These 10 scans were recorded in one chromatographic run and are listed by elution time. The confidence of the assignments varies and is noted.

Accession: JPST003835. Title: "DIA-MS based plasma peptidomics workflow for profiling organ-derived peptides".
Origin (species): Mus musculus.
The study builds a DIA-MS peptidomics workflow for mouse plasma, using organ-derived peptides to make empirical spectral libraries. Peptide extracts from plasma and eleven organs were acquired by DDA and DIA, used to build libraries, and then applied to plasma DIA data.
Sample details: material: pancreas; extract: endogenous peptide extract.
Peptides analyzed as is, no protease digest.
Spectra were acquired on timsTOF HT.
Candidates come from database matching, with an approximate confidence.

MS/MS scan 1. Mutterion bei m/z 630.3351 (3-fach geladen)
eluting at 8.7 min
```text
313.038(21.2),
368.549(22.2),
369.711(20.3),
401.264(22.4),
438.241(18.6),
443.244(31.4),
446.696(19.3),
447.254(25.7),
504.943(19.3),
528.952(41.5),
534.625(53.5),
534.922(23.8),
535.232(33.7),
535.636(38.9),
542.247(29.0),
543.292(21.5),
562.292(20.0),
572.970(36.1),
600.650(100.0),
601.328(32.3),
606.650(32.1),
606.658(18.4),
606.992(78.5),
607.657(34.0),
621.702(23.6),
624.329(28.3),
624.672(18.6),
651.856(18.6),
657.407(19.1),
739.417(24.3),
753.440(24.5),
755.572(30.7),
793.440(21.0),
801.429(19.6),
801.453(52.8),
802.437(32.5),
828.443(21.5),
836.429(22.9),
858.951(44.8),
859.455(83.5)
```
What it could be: {"ATDPSARTLTHYKSAAKA": "90%"}
Ion assignments:
y16++ isotope	859.455
y15++	801.453
y16++	858.951
y16+++	572.970
p-H2O+++	624.329
y5	447.254
b16++	836.429
y7++	369.711
y8++	438.241
y17+++	606.658

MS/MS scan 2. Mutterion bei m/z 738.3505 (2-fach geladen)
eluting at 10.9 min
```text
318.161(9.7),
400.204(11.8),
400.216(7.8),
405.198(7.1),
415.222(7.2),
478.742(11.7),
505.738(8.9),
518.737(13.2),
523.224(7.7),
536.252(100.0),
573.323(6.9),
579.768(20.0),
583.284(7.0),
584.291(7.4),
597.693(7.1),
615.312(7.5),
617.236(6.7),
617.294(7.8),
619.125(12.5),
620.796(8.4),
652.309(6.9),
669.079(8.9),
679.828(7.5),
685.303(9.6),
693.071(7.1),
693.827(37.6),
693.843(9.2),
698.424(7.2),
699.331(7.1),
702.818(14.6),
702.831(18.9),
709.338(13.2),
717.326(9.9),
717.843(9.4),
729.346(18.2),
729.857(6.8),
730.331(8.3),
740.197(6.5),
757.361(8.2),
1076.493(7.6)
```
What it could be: {"GWRPSSREDSVEA": "99%"}
Ion assignments:
b9++	536.252
b12++	693.827
b10++	579.768
p-H2O++	729.346
b3	400.204
b8++	478.742
y3	318.161
b12-NH3++	685.303
b11-NH3++	620.796
y10	1076.493
b5	584.291
y4	405.198

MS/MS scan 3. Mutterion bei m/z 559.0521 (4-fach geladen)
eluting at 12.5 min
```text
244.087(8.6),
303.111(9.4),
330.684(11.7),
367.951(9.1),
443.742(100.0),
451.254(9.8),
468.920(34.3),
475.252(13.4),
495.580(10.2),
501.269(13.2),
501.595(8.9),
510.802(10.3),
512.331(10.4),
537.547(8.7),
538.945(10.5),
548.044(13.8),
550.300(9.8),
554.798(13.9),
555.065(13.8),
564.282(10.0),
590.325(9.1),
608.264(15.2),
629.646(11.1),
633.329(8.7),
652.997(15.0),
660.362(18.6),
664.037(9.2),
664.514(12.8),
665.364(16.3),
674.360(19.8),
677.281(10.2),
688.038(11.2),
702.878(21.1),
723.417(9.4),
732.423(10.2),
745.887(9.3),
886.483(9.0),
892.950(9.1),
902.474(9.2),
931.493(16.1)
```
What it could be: {"ATAKTLENPQRHPGWQGTLK": "90%"}
Ion assignments:
y8++	443.742
y12+++	468.920
y12++	702.878
b12++	674.360
b12-H2O++	665.364
y16++	931.493
p-NH3++++	554.798
b14+++	501.269
y17+++	664.037
y10++	590.325
y8	886.483

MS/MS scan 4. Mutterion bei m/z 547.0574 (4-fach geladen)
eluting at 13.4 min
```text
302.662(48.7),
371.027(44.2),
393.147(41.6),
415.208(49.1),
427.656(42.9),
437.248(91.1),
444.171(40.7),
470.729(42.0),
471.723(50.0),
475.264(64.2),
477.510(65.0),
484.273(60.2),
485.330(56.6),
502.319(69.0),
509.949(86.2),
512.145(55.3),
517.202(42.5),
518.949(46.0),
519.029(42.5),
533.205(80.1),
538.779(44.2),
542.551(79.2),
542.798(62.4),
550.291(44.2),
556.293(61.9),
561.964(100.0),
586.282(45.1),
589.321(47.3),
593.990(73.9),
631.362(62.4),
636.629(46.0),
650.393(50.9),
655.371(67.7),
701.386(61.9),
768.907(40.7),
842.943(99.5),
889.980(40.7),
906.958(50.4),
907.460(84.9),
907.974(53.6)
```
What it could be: {"FPRKPSAPKKGDSSAEELKL": "90%"}
Ion assignments:
b16+++	561.964
b12+++	437.248
b17++ isotope	907.460
p-H2O++++	542.551
y4	502.319
b12++	655.371
p-NH3++++	542.798
y5	631.362
y13++	701.386
b17++	906.958
b15+++	518.949
b15-H2O++	768.907

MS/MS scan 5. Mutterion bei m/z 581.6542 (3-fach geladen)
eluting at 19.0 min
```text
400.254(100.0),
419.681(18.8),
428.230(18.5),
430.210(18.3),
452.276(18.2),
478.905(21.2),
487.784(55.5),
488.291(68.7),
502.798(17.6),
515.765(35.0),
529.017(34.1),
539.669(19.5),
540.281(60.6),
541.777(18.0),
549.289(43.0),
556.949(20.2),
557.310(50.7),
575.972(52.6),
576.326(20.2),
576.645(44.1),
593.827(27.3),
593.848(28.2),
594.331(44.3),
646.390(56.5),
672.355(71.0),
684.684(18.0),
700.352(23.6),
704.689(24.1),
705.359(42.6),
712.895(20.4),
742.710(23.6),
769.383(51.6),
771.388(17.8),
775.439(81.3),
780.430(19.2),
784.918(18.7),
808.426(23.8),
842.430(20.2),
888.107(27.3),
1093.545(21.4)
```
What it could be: {"KSNLNPDAKEFVPGVK": "90%"}
Ion assignments:
y4	400.254
y7	775.439
b12++	672.355
b5-NH3	540.281
y6	646.390
y9++	487.784
p-NH3+++	575.972
b7	769.383
b5	557.310
b10++	549.289
y11++	593.827
y8++	452.276

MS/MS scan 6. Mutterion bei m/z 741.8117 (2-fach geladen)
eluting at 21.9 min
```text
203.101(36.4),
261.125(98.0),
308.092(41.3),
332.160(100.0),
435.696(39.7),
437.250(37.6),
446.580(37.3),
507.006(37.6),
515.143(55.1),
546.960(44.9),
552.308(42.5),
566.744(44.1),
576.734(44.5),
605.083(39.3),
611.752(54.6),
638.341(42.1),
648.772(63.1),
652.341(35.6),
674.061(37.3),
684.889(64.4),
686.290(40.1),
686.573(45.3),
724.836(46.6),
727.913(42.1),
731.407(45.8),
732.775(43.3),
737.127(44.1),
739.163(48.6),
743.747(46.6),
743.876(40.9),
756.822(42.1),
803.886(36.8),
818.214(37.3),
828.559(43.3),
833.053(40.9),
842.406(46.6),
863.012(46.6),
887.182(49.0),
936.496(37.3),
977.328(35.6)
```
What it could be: {"[Acetyl]-AFASEDNVYHSSN": "60%", "something else": "40%"}
Ion assignments:
b3	332.160
b2	261.125
y11++	611.752

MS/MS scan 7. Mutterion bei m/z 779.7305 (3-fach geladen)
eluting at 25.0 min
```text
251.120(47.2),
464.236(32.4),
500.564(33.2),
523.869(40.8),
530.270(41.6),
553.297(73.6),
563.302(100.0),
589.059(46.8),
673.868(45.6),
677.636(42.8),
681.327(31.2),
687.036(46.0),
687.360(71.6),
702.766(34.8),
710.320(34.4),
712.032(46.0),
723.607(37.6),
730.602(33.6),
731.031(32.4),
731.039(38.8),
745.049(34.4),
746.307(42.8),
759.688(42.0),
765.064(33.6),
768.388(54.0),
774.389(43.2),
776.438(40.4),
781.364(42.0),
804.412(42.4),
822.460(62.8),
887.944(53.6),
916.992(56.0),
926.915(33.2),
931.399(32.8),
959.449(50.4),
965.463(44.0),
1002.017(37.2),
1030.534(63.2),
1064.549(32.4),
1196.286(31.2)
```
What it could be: {"FMGKVTDPDIQTTKGRDLDSL": "60%", "something else": "40%"}
Ion assignments:
b5	563.302
y10++	553.297
y16++	887.944
a2	251.120
y12++	673.868
b4	464.236

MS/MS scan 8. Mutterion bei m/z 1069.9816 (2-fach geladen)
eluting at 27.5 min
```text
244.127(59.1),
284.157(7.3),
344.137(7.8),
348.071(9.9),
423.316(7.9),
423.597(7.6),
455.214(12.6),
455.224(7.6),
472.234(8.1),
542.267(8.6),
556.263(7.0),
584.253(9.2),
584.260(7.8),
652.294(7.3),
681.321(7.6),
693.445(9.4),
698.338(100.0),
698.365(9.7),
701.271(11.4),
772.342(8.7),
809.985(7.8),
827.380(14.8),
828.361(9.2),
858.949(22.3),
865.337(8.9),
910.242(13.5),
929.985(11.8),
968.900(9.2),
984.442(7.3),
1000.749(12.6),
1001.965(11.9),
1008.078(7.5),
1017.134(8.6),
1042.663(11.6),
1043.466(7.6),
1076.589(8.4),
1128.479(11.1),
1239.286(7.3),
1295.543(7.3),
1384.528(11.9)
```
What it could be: {"LSEPNQTENDALEPEDLPQ": "90%"}
Ion assignments:
y6	698.338
y2	244.127
y7	827.380
y4-NH3	455.214
b10	1128.479
y5-NH3	584.253
y4	472.234
y6-NH3	681.321
b6-NH3	652.294

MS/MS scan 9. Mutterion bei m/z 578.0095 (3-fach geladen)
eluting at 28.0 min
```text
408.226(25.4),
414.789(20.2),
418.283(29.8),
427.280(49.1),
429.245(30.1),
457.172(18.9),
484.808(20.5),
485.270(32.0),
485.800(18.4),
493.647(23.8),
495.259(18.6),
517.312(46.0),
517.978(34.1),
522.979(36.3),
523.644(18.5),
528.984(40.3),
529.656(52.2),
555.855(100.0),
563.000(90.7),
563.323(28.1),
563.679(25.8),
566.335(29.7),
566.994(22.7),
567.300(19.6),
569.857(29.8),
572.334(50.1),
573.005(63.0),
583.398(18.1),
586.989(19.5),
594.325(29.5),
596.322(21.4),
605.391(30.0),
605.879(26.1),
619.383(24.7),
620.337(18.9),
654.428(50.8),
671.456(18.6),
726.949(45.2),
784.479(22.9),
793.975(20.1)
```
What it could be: {"SILRLAKADGIVSKNF": "90%"}
Ion assignments:
b6	654.428
p-NH3+++	572.334
b8++	427.280
b14++	726.949
VSKN internal	429.245
b8-H2O++	418.283
b11++	569.857
y5	594.325
y3	408.226
b12++	619.383
y4	495.259
b5	583.398

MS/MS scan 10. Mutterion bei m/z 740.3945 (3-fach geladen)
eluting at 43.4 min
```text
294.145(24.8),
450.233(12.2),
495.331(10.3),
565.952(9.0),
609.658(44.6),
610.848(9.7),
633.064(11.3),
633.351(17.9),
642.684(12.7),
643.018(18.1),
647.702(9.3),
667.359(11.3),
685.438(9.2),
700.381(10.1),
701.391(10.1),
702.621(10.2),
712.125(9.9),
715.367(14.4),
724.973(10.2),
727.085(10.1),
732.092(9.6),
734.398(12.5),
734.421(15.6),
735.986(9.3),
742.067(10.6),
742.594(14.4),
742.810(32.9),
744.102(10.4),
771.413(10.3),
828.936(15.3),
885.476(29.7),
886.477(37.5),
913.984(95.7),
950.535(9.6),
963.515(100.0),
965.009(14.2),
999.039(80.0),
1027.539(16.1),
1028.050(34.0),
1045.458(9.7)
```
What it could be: {"VRTKVADYMNHLIDIGVAGF": "90%"}
Ion assignments:
b17++	963.515
b16++	913.984
b18++	999.039
b19++ isotope	1028.050
b15++	885.476
y3	294.145
b19++	1027.539
b14++	828.936
p-H2O+++	734.398
y5	450.233
b13++	771.413